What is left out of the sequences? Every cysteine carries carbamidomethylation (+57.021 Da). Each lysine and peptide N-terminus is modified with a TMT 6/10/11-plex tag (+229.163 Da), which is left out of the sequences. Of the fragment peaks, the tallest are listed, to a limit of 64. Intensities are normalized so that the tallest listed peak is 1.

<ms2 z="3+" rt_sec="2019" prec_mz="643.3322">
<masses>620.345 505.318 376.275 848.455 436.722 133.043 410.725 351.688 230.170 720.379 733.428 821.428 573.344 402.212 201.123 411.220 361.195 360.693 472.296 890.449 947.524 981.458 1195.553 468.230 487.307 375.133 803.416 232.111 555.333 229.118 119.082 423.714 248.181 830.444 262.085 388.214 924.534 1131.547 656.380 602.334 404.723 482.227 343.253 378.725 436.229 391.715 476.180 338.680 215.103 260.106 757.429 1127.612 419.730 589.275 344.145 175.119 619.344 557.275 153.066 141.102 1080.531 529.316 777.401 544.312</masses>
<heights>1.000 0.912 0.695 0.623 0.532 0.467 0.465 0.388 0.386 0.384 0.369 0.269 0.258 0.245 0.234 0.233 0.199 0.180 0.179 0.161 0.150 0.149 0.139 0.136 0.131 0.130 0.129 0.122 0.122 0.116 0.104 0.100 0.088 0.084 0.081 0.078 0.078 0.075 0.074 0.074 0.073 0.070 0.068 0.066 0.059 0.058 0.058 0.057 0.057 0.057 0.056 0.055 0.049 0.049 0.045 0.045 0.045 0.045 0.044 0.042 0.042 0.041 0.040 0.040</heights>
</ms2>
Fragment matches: y(1) = 376.28, y(2) = 505.32, y(3) = 620.35, y(4) = 733.43, y(5) = 848.46, y(6) = 947.52, b(1) = 343.25, b(2) = 472.30, b(3) = 573.34, b(4) = 720.38, b(5) = 821.43, b(6) = 981.46, b(7) = 1080.53, b(8) = 1195.55, y(2)-H2O = 487.31, y(3)-H2O = 602.33, y(5)-H2O = 830.44, b(3)-H2O = 555.33, b(4)-CH4SO = 656.38, b(5)-CH4SO = 757.43, b(5)-H2O = 803.42, b(8)-CH4SO = 1131.55, int. DL-CO = 201.12, int. VD = 215.10, int. DL = 229.12, int. CV-CO = 232.11, int. CV = 260.11, int. TC = 262.09, int. DLD = 344.15, int. CVD = 375.13, int. TCVD = 476.18, imm(C(cam)) = 133.04, whole tag = 230.17
Best match: LETM[+15.9949]TCVDLDEK (near certain, 99%)
Monoisotopic mass: 1926.9684 Da | Mass error: +3.3 ppm | Intensity explained: 67% | Bond coverage: 11 of 11 | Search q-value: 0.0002 | Protein: NADH-quinone oxidoreductase subunit C (DQK91_08935, A0A6P1ZKU9) | Protein positions: 29-40 | Neutral mass: 1926.975 Da

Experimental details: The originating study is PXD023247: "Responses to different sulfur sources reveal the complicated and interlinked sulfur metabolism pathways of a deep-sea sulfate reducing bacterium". Sample: Oceanidesulfovibrio marinus. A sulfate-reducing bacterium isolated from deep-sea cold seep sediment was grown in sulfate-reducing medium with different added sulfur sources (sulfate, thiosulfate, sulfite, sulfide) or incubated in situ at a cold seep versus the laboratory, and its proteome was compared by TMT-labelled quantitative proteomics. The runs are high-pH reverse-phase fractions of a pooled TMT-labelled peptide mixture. Sample details: run type: fraction series; strain: CS1; material: cells. The enzyme used for digestion was trypsin. Run on Q Exactive Plus, fragmented with HCD.